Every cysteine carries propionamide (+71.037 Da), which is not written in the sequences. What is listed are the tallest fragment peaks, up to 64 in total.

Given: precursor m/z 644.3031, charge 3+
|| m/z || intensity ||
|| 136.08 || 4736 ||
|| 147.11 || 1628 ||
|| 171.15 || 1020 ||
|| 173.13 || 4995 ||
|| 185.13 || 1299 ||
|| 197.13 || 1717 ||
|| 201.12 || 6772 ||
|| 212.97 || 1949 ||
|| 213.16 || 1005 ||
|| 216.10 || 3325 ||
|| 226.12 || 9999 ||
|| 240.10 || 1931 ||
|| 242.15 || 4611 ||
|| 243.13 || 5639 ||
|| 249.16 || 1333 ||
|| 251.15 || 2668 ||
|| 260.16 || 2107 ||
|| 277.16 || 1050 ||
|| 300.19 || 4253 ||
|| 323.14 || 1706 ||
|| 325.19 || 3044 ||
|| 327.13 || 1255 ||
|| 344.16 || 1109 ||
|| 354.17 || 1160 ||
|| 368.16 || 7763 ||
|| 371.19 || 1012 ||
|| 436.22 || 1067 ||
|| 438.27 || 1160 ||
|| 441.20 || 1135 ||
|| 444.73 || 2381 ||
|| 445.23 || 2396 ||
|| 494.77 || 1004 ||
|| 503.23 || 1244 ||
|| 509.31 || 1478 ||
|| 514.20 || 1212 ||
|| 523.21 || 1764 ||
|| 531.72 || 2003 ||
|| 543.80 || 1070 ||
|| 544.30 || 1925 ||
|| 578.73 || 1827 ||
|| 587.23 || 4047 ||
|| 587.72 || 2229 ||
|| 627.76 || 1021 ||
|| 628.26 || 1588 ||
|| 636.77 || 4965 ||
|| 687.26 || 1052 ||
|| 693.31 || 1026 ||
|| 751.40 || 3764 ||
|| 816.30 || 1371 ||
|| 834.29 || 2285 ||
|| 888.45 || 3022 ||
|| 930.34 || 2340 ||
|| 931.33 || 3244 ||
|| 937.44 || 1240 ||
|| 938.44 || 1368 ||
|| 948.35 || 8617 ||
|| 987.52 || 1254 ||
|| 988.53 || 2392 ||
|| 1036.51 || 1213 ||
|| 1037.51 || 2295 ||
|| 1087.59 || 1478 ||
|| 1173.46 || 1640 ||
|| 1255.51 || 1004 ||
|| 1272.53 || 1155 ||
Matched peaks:
mz,ion
136.08,imm Y
242.15,y2-18
243.13,y2-17
260.16,y2
325.19,PQV internal
344.16,SQQ internal
368.16,b3
371.19,y3-17
438.27,PQVL internal
509.31,PQVLA internal
514.20,b8-18(2+)
523.21,b8(2+)
578.73,b9-17(2+)
587.23,b9(2+)
627.76,b10-18(2+)
628.26,b10-17(2+)
636.77,b10(2+)
687.26,b5-18
693.31,b11(2+)
816.30,b6-18
930.34,b7-18
931.33,b7-17
948.35,b7
1173.46,b9
1255.51,b10-17
1272.53,b10
Best hit: ETHCYENPQVLASQQL - probable
Modifications: only the fixed ones; Molecular formula: C82H127N23O29S; Calculated mass: 1929.8891 Da; Precursor mass error: -0.8 ppm; Intensity explained: 45%; Cleavages seen: 7 of 15; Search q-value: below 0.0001; Taxon: Bos taurus; Order taken from the database: E1-H3, C4-N7, A12-Q14, Q15-L16

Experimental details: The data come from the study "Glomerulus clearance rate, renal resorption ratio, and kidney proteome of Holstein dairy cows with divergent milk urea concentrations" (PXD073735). The sample material stems from Bos taurus. Conditions of this sample: strain: German Holstein; material: kidney cortex and medulla; medium: total mixed ration, 15% crude protein. Proteins were subjected to digestion with trypsin. Instrument for these spectra: Q Exactive HF.